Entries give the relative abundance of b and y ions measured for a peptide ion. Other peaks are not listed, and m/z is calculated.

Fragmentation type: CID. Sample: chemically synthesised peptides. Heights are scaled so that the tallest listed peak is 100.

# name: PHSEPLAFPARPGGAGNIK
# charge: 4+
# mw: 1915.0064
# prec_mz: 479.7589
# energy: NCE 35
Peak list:
147.113	1 y1
216.134	1 y4²⁺
226.100	1 b4²⁺
235.119	1 b2
251.653	1 y5²⁺
260.197	1 y2
274.627	2 b5²⁺
280.164	1 y6²⁺
314.182	1 y10³⁺
322.151	1 b3
331.169	9 b6²⁺
346.533	48 y11³⁺
357.201	1 y8²⁺
366.687	25 b7²⁺
374.240	1 y3
395.556	36 y12³⁺
401.880	1 b11³⁺
419.235	13 y13³⁺
431.261	4 y4
434.231	1 b12³⁺
435.251	1 y9²⁺
440.222	78 b8²⁺
451.194	1 b4
453.239	1 b13³⁺
456.930	1 y14³⁺
470.770	10 y10²⁺
472.246	1 b14³⁺
488.748	1 b9²⁺
502.298	1 y5
519.296	100 y11²⁺
524.267	1 b10²⁺
532.295	1 y16³⁺
548.246	3 b5
552.946	1 b17³⁺
559.320	1 y6
561.306	1 y17³⁺
590.641	1 b18³⁺
592.830	31 y12²⁺
602.317	2 b11²⁺
606.992	1 y18³⁺
616.341	1 y7
628.349	13 y13²⁺
661.330	9 b6
679.354	1 b13²⁺
684.891	1 y14²⁺
713.394	1 y8
732.367	22 b7
733.417	10 y15²⁺
771.894	1 b16²⁺
841.455	1 y17²⁺
879.436	6 b8
909.984	1 y18²⁺
1184.653	1 y12
//

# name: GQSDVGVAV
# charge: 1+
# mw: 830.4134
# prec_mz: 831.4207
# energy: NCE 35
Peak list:
273.119	1 b3
288.192	1 y3
345.213	1 y4
388.146	2 b4
444.282	3 y5
487.215	14 b5
544.236	6 b6
559.309	2 y6
643.305	100 b7
646.341	5 y7
714.342	72 b8
774.399	1 y8
//

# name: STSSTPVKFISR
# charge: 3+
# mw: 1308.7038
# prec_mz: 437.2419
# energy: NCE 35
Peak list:
131.579	1 y2²⁺
175.119	3 y1
189.087	100 b2
262.151	32 y2
276.119	2 b3
325.703	27 y5²⁺
363.151	6 b4
375.235	22 y3
375.237	22 y6²⁺
394.711	2 b8²⁺
464.199	1 b5
468.245	1 b9²⁺
522.303	59 y4
524.787	4 b10²⁺
561.251	8 b6
568.303	1 b11²⁺
611.843	15 y11²⁺
650.398	12 y5
660.320	3 b7
749.467	1 y6
788.415	1 b8
846.520	3 y7
935.483	1 b9
947.567	1 y8
1034.599	1 y9
1048.567	1 b10
//

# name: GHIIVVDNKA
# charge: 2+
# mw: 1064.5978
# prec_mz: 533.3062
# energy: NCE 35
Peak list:
195.088	60 b2
218.150	6 y2
308.172	97 b3
323.182	13 y6²⁺
332.193	47 y3
367.713	1 b7²⁺
379.724	1 y7²⁺
421.256	40 b4
424.735	2 b8²⁺
447.220	21 y4
488.782	44 b9²⁺
504.795	3 y9²⁺
520.324	52 b5
546.288	30 y5
619.393	47 b6
645.357	51 y6
734.420	54 b7
758.441	100 y7
848.462	16 b8
871.525	65 y8
976.557	1 b9
//

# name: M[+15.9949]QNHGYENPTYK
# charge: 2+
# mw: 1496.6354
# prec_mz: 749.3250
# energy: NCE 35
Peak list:
276.101	8 b2
310.176	40 y2
374.148	2 b6²⁺
390.144	9 b3
411.224	6 y3
495.690	11 b8²⁺
508.277	71 y4
527.203	32 b4
544.217	7 b9²⁺
554.757	13 y9²⁺
584.225	14 b5
594.741	11 b10²⁺
611.778	31 y10²⁺
622.320	57 y5
675.807	5 y11²⁺
676.272	15 b11²⁺
751.362	1 y6
876.331	62 b7
914.425	23 y7
971.447	100 y8
990.373	94 b8
1087.426	5 b9
1108.506	55 y9
1188.474	33 b10
1222.549	24 y10
1350.607	1 y11
1351.537	23 b11
//